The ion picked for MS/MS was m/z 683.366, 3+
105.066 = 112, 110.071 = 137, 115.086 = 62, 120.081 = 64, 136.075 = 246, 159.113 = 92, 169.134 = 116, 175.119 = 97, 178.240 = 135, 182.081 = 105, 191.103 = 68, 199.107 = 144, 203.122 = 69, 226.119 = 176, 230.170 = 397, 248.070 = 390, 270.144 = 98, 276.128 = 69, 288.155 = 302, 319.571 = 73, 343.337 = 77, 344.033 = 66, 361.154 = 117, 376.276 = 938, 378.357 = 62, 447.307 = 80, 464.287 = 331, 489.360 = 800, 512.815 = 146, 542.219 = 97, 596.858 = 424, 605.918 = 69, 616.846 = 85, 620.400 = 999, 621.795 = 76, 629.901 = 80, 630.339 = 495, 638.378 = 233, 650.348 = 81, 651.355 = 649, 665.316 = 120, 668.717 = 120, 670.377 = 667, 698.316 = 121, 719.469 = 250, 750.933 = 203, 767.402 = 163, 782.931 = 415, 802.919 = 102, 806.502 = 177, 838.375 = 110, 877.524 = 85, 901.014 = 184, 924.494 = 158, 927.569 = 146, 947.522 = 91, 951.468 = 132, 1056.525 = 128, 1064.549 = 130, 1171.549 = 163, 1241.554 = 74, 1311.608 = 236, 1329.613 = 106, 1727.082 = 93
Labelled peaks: 376.28 (y(1)) | 489.36 (y(2)) | 620.40 (y(3)) | 719.47 (y(4)) | 806.50 (y(5)) | 901.01 (y(15)++) | 248.07 (b(2)) | 361.15 (b(3)) | 630.34 (b(5)) | 1056.53 (b(10)) | 1171.55 (b(11)) | 621.80 (b(12)++) | 1329.61 (b(13)) | 665.32 (b(13)++) | 1311.61 (b(13)-H2O) | 542.22 (int(PGGSQD)) | 230.17 (intact tag)
Likeliest peptide: SC(cam)ILRPGGSQDASVMLK(tmt) (prob. 0.99)
Modified residues: carbamidomethylation on C2 and a TMT 6/10/11-plex tag on K17; Molecular formula: C83[13C]4H151N24[15N]O27S2; Theoretical neutral mass: 2047.0757 Da; Explained intensity: 44%; Cleavages seen: 10 of 16; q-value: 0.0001; Protein: Thimet oligopeptidase (THOP1, A0ABI7YAK7); Location: 642-658; Taxon: Felis catus

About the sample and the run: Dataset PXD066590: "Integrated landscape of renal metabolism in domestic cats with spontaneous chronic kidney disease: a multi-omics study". Organism: Felis catus. Recorded for this sample: material: kidney medulla. The peptides come from proteins digested with trypsin. Spectra were acquired on Orbitrap Fusion Lumos.